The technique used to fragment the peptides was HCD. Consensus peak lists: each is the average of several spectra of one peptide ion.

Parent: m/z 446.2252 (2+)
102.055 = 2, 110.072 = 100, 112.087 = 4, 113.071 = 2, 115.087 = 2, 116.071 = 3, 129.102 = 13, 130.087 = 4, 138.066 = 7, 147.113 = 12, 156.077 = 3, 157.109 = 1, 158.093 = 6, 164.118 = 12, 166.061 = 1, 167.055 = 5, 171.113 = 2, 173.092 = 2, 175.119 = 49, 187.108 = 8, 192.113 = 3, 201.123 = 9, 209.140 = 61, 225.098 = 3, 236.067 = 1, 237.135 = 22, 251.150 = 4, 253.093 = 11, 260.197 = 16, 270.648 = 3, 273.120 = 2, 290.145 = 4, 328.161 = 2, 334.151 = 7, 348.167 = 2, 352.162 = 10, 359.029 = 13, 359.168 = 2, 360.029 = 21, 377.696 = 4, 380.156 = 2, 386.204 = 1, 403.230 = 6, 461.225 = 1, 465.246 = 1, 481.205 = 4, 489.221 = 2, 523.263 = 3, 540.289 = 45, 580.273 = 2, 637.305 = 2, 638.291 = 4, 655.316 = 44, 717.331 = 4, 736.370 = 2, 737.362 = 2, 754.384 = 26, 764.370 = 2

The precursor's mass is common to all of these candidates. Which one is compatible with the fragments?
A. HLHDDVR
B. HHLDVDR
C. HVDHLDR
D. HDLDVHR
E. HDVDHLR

Best fit: C
Matches (b and y ions) = 6 for A, 6 for B, 14 for C, 8 for D and 9 for E.

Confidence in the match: very high
Identified fragments:
175.12	y1
290.15	y2
403.23	y3
540.29	y4
270.65	y4^2
655.32	y5
328.16	y5^2
754.38	y6
377.70	y6^2
237.14	b2
352.16	b3
489.22	b4
717.33	b6
359.17	b6^2
157.11	y1-18
158.09	y1-17
273.12	y2-17
386.20	y3-17
523.26	y4-17
637.31	y5-18
638.29	y5-17
736.37	y6-18
737.36	y6-17
334.15	b3-18
209.14	a2
461.23	a4
225.10	DH-28 internal
251.15	HL internal
253.09	DH internal
465.25	VDHL internal
481.21	DHLD internal
110.07	imm. H
112.09	imm. R-17